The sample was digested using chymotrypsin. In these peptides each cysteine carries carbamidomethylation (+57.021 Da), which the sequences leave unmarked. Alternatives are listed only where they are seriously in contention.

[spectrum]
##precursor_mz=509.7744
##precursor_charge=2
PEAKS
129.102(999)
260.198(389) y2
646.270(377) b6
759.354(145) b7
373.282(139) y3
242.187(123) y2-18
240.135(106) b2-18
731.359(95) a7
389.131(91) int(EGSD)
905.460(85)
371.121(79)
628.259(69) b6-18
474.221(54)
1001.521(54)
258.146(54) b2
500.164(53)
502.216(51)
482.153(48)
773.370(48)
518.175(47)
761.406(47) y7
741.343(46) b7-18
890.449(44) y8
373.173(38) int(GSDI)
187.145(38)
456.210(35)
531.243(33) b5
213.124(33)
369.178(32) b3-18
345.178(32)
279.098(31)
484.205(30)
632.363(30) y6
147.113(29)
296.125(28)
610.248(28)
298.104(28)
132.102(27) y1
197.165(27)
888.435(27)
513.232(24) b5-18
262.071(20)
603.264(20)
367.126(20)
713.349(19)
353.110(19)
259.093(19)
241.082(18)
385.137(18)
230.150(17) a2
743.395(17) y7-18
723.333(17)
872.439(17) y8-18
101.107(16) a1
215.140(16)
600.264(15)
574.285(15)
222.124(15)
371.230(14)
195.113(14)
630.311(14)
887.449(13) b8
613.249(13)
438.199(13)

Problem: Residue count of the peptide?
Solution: Residue count: 9.

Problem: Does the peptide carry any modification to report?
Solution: No, nothing to report.

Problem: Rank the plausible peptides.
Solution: KEEGSDIKL
How sure: 0.99

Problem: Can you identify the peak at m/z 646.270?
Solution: Peak at m/z 646.270, assigned b6: the first 6 residues (KEEGSD), charge 1+.

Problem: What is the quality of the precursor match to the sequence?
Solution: We calculate m/z 509.7744, so the error is 0.0 ppm.

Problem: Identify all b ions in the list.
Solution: b2, b5, b6, b7 and b8.

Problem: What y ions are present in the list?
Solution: y1, y2, y3, y6, y7 and y8.